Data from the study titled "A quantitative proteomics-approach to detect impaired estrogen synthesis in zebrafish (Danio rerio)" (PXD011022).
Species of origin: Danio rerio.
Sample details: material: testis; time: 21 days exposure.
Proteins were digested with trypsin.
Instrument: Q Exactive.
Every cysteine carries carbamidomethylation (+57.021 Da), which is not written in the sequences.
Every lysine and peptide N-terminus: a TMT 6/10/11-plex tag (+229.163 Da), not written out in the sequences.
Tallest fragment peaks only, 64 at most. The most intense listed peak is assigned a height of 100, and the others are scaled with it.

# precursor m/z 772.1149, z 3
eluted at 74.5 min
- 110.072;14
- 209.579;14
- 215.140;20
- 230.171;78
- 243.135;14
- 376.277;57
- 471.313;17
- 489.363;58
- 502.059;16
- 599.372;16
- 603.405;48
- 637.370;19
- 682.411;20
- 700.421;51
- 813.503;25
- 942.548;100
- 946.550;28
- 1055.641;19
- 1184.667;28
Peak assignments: {"b6": 942.548, "tag ion": 230.171, "y2": 489.363, "y1": 376.277, "b4": 700.421, "y3": 603.405, "y6": 946.550, "b8": 1184.667, "b5": 813.503, "internal TL": 215.140, "b4-18": 682.411, "b7": 1055.641, "b2": 471.313, "b3": 599.372, "internal LE": 243.135}
Proposed sequence: QIQTLEIELASQQNLK, very strong
Mass error: -3.5 ppm
Explained intensity: 90%
Bond coverage: 11 of 15
Neutral mass: 2313.323 Da
Order not fixed by the main ion series: Q1-I2, L9-A10, S11-Q13